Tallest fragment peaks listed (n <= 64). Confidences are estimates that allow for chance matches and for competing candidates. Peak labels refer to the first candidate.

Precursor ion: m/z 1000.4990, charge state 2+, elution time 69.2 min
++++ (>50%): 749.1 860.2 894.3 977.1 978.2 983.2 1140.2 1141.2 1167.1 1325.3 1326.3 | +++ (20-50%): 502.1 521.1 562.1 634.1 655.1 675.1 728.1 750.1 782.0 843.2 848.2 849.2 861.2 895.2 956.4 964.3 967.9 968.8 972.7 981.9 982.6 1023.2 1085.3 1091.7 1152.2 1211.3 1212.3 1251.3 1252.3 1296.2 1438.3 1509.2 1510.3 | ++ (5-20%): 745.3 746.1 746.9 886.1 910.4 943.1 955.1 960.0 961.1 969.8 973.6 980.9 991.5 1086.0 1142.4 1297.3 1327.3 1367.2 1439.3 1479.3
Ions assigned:
| m/z | ion |
|---|---|
| 521.1 | y5 |
| 634.1 | y6 |
| 749.1 | y7 |
| 848.2 | y8 |
| 977.1 | y9 |
| 1140.2 | y10 |
| 1211.3 | y11 |
| 1325.3 | y12 |
| 1438.3 | y13 |
| 894.3 | y16^2+ |
| 562.1 | b5 |
| 675.1 | b6 |
| 860.2 | b8 |
| 1023.2 | b9 |
| 1152.2 | b10 |
| 1251.3 | b11 |
| 843.2 | b8-NH3 |
| 991.5 | precursor-H2O^2+ |
| 750.1 | y7 isotope |
| 849.2 | y8 isotope |
| 861.2 | b8 isotope |
| 978.2 | y9 isotope |
| 1141.2 | y10 isotope |
| 1212.3 | y11 isotope |
| 1252.3 | b11 isotope |
| 1326.3 | y12 isotope |
| 1439.3 | y13 isotope |
Candidate sequences:
1) VIFSDINAYEVDLGTESK (confident)
Modified residues: none
Molecular formula: C89H138N20O32
Calculated mass: 1998.9786 Da
Cleavages seen: 10 of 17
Order not shown by the fragments: V1-I2, F3-D5, G14-K18

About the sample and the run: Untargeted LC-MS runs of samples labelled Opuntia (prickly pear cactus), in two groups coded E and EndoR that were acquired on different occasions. Peptides were produced with trypsin as the protease. Fragmentation type: CID. Fragment m/z values are accurate only to about 0.5.